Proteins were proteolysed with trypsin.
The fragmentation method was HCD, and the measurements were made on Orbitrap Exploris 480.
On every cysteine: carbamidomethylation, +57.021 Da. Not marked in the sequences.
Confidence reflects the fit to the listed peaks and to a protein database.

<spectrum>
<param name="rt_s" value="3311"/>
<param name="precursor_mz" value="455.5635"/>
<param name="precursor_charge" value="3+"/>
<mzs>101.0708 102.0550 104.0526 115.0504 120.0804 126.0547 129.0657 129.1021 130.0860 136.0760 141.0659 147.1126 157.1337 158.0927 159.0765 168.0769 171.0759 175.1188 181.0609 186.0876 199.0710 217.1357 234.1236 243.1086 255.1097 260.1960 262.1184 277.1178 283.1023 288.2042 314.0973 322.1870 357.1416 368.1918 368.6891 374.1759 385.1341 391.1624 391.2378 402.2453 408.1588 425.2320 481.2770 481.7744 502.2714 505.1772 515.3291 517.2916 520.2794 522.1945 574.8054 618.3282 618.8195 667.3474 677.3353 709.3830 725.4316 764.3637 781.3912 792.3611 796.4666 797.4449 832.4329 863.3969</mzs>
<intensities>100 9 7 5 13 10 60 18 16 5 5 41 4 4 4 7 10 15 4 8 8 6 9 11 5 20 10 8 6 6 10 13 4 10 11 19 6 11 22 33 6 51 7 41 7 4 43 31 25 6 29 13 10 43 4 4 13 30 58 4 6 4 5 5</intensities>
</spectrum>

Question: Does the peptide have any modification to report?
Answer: The answer is no.

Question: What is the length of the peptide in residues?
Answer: It contains 11 residues.

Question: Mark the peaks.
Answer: {"175.12": "y1", "322.19": "y2", "368.69": "y5^2", "425.23": "y6^2", "481.77": "y7^2", "517.29": "y8^2", "574.81": "y9^2", "618.33": "y10^2", "158.09": "y1-NH3", "832.43": "y6-NH3", "199.07": "b2-H2O", "314.10": "b3-H2O", "385.13": "b4-H2O", "102.06": "a1", "120.08": "F immonium"}

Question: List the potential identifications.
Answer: ESDAILREEFR, probability 0.99
Likely interfering peptide: GANFEMLK (2+), giving b2 129.07, y1 147.11, b3 243.11, y2 260.20, y3 391.24, y4 520.28, y5 667.35, y6 781.39